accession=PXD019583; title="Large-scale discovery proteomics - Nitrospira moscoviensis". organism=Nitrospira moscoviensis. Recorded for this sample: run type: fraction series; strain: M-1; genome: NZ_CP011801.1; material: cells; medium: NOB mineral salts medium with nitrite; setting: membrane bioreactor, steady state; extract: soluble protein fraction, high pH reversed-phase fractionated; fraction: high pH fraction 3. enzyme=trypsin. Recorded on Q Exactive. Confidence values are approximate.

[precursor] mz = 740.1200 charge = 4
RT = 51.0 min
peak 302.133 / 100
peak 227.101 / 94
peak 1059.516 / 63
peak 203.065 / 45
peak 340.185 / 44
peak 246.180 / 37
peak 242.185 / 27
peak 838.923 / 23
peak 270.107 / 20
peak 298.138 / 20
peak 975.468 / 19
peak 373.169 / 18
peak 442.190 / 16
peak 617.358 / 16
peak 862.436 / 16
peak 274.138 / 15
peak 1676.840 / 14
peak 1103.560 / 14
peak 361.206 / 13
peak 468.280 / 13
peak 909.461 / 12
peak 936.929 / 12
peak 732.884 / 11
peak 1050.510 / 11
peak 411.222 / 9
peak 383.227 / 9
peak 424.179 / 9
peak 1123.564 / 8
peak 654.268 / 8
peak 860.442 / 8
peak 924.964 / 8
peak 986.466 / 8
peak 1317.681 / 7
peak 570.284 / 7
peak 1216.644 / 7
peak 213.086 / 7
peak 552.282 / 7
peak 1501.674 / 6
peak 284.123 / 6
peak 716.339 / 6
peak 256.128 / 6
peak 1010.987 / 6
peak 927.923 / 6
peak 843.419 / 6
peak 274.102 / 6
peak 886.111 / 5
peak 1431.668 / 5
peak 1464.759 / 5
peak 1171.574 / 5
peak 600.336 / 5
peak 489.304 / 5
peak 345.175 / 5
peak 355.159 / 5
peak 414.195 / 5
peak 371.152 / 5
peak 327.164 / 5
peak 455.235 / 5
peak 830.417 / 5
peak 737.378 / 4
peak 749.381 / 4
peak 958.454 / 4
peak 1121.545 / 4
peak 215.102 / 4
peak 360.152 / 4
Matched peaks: b(2) 203.065, internal PD 213.086, internal DV 215.102, internal PE 227.101, internal IK 242.185, y(2) 246.180, internal PGD 270.107, internal GDT 274.102, a(3) 274.138, b(3)-H2O 284.123, internal APE 298.138, b(3) 302.133, internal PEI 340.185, a(4) 345.175, b(4)-H2O 355.159, internal PDF 360.152, y(3) 361.206, internal PGDT 371.152, b(4) 373.169, internal APEI 411.222, internal PGDTA 442.190, internal PEIK 468.280, y(4) 489.304, y(9)++ 552.282, y(5)-NH3 600.336, y(5) 617.358, y(12)++ 732.884, y(20)+++ 749.381, y(14)-NH3++ 830.417, y(14)++ 838.923, y(7)-NH3 843.419, y(7) 860.442, y(23)+++ 862.436, y(24)+++ 886.111, y(16)++ 924.964, y(8) 975.468, y(18)++ 1010.987, y(19)-H2O++ 1050.510, y(19)++ 1059.516, y(9) 1103.560, y(20)++ 1123.564, y(10) 1216.644, y(11) 1317.681, y(12) 1464.759, y(14) 1676.840
ID: SDVAPEIKPGDTAPDFTLKDQDQKDVK - confident
Calculated monoisotopic mass: 2956.4666 Da
Error: -5.3 ppm
Share of listed intensity explained: 86%
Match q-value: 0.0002
Order not shown by the fragments: S1-D2, P5-I7, G10-D11, T12-A13, P14-D15, Q21-D22, V26-K27